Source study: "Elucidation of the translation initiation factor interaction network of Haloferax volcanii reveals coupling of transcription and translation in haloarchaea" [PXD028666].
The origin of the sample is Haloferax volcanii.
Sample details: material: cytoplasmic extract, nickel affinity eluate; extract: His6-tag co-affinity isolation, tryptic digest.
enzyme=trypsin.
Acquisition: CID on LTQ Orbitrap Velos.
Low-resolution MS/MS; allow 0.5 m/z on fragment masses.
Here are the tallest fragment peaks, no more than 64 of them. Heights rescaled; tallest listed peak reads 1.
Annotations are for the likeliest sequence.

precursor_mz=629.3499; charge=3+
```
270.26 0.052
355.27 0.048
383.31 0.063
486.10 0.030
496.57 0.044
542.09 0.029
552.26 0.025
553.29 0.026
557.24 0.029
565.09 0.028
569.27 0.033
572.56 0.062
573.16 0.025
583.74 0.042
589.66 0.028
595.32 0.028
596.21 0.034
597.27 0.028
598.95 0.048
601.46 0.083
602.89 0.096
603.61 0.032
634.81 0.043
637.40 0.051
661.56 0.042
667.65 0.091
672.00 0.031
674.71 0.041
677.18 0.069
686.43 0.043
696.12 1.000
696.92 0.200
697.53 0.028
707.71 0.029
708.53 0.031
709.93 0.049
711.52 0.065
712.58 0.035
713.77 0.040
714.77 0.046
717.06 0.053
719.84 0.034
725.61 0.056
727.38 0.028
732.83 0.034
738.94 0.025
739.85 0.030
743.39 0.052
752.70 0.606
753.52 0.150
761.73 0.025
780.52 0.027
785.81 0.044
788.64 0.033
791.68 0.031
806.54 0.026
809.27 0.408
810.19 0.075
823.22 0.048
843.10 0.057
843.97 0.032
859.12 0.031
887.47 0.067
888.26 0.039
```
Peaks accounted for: 602.89 (y11^2), 667.65 (y12^2 +E), 696.12 (y13^2 +G), 752.70 (y14^2 +I), 809.27 (y15^2 +L), 270.26 (b3 +IGV), 383.31 (b4 +L), 553.29 (b6 +IG)
Proposed peptide: IGVLIGEGGSTLREIESR - probable, 90%
Mods: none
Formula: C80H140N24O28
Explained intensity: 48%
Bond coverage: 5 of 17
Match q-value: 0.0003
Order not shown by the fragments: I1-V3, G8-R18